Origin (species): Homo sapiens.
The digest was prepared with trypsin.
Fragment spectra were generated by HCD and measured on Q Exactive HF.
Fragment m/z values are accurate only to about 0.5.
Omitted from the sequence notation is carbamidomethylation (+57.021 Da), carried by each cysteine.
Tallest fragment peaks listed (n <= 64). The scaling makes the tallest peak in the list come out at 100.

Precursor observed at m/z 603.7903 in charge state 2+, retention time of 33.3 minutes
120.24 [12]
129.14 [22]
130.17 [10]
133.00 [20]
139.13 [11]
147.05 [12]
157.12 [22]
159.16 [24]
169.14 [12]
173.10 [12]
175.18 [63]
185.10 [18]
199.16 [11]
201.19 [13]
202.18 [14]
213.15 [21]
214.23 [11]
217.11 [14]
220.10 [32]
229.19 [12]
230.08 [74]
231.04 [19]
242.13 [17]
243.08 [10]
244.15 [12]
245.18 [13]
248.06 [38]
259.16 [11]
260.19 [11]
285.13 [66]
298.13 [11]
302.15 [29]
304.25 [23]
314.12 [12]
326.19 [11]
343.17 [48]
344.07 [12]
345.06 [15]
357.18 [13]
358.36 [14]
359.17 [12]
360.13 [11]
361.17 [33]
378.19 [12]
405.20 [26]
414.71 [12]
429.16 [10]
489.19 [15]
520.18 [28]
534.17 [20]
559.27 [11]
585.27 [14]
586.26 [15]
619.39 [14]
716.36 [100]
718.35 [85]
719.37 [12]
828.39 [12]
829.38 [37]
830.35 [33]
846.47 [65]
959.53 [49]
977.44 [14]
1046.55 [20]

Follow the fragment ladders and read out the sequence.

Charge 2+ and m/z 603.7903 put the neutral mass of the precursor at 1205.566 Da.

The y series is read from the C-terminus and starts from water plus a proton (19.018):
y1 175.18: +156.16 = R
y2 304.25: +129.07 = E
y3 405.20: +100.95 = T
y4 534.17: +128.97 = E
y6 718.35: +184.18 = a gap, perhaps A + L/I, or P + S
y7 846.47: +128.12 = K/Q
y8 959.53: +113.06 = L/I
y9 1046.55: +87.02 = S
Final y -> MH+: 160.02 = C(+57.02)

b ions in order from the N-terminus, measured from a proton (1.007):
b2 248.06: +247.05 = a gap, perhaps C(+57.02) + S
b3 361.17: +113.11 = L/I
b4 489.19: +128.02 = K/Q

Result: CSL(K/Q){184.18}ETER, incomplete where a mass is shown. L is written for L/I.

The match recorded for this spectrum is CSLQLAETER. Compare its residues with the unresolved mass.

LA accounts for the 184.18 gap (calc. 184.121).
The peptide's calculated mass is 1205.571 Da.

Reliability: secure, 99%
Ions assigned: 718.35: y6, 230.08: b2-H2O, 846.47: y7, 175.18: y1, 959.53: y8, 343.17: b3-H2O, 248.06: b2, 829.38: y7-NH3, 361.17: b3, 220.10: a2, 405.20: y3, 304.25: y2, 157.12: y1-H2O, 1046.55: y9, 133.00: a1, 534.17: y4, 489.19: b4, 585.27: b5-NH3, 828.39: y7-H2O, 719.37: y6 M+1